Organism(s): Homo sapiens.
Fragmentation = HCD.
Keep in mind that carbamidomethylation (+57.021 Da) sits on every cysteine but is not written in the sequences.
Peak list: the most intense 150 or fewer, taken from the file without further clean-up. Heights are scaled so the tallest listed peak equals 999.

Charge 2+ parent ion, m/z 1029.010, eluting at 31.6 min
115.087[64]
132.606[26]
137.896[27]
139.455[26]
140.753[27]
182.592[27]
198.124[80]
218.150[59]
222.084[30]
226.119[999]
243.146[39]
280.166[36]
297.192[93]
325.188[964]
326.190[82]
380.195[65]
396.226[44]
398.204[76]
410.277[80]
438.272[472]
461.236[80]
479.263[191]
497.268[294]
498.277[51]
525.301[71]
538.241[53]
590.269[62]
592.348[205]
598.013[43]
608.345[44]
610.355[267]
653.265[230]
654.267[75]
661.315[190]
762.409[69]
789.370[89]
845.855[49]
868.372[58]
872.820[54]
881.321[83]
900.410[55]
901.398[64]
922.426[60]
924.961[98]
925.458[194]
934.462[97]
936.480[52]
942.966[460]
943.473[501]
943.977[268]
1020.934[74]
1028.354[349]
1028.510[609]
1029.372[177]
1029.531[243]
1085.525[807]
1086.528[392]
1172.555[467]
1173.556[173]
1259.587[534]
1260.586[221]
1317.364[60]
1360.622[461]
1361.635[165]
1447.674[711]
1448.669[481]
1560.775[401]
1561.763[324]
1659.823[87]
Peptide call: TAPQVLSTSSPAQQAENEAK
Chance of being right: 99%
Other contenders: none found
Calculated mass: 2056.0073 Da
Share of listed intensity explained: 72%
Observed mass: 2056.005 Da
Residues whose order the peaks leave open: T1-A2, P3-Q4, P11-Q13, N17-E18, A19-K20
Assigned peaks:
226.119 → internal PQ
325.188 → internal PQV
1085.525 → y(10)+
1447.674 → y(14)+
1259.587 → y(12)+
943.473 → y(18)++ isotope
1448.669 → y(14)+ isotope
438.272 → internal PQVL
1172.555 → y(11)+
1360.622 → y(13)+
942.966 → y(18)++
1086.528 → y(10)+ isotope
497.268 → b(5)+
943.977 → y(18)++ 2nd isotope
610.355 → b(6)+
1260.586 → y(12)+ isotope
592.348 → b(6)-H2O+
479.263 → b(5)-H2O+
661.315 → y(6)+
1173.556 → y(11)+ isotope
1361.635 → y(13)+ isotope
934.462 → y(18)-NH3++
789.370 → y(7)+
1659.823 → y(16)+
326.190 → internal PQV isotope
198.124 → internal PQ-CO
461.236 → y(4)+
398.204 → b(4)+
525.301 → internal PQVLS
380.195 → b(4)-H2O+
590.269 → y(5)+
218.150 → y(2)+
900.410 → y(8)-NH3+
396.226 → internal APQV